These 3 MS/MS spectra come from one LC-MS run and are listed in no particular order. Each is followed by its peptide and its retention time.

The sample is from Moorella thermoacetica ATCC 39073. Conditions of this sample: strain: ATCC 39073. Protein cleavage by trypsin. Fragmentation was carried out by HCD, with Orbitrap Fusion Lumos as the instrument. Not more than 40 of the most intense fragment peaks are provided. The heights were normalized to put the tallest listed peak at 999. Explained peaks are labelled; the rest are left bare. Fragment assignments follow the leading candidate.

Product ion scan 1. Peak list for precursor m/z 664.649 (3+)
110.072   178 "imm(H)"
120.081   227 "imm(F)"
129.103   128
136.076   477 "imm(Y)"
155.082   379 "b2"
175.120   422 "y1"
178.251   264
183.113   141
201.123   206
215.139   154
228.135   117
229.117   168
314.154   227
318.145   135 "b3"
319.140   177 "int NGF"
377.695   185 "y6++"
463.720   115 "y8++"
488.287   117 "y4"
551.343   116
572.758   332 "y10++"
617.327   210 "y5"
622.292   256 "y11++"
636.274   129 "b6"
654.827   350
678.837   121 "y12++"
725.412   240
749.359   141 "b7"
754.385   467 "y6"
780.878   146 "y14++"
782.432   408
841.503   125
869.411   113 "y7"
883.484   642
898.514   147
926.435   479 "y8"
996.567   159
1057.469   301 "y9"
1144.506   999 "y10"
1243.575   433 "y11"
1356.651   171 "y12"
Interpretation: PGYNGFLVSMGDHEELAR 99%
Elution time: 75.9 minutes

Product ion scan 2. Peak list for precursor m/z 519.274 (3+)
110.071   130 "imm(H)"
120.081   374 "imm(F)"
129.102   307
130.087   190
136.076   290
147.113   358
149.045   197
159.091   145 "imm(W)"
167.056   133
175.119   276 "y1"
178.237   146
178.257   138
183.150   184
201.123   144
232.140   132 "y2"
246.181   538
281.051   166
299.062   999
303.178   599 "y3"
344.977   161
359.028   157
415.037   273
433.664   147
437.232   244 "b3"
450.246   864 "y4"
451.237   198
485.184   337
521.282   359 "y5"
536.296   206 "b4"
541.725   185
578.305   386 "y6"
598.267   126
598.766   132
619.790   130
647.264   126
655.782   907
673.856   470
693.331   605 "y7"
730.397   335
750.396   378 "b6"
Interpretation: WLHVVDLDGAFAGR 99%
Elution time: 80.8 minutes

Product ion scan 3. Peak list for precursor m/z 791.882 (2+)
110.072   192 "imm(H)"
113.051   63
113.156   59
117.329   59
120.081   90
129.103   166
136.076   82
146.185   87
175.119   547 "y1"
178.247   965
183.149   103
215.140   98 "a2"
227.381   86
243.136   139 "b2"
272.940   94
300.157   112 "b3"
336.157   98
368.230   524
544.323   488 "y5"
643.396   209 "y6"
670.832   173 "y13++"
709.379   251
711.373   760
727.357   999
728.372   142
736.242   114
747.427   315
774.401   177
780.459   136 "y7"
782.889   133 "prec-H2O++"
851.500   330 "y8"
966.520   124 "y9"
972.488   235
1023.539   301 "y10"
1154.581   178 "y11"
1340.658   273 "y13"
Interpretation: LEGEMGDAHVGLQAR 99%
Elution time: 46.4 minutes